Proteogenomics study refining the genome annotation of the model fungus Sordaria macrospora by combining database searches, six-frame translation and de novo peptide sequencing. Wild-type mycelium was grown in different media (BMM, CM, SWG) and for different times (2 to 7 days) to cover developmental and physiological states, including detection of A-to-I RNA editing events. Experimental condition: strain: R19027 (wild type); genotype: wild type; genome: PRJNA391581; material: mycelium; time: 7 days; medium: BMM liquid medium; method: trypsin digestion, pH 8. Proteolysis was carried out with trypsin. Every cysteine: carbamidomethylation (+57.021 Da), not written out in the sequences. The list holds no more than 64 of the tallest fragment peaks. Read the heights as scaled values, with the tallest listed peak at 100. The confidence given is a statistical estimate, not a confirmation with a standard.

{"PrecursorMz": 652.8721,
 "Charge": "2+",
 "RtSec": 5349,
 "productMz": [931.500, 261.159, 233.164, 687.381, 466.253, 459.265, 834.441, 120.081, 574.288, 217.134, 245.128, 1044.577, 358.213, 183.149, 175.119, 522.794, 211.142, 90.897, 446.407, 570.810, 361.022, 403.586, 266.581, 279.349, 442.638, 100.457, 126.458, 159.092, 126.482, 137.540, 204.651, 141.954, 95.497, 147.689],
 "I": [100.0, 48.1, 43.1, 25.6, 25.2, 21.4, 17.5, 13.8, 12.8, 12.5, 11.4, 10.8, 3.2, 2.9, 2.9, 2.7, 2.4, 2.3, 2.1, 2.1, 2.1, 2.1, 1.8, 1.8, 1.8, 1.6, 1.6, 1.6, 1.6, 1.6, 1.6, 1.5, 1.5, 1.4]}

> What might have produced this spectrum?
1) FLLPFLDGQVR (99%)

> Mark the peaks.
y_8 = 931.500; b_2 = 261.159; a_2 = 233.164; y_6 = 687.381; y_8++ = 466.253; y_4 = 459.265; y_7 = 834.441; immonium F = 120.081; y_5 = 574.288; int(PF-CO) = 217.134; int(PF) = 245.128; y_9 = 1044.577; int(LPF) = 358.213; int(LP-CO) = 183.149; y_1 = 175.119; y_9++ = 522.794; int(LP) = 211.142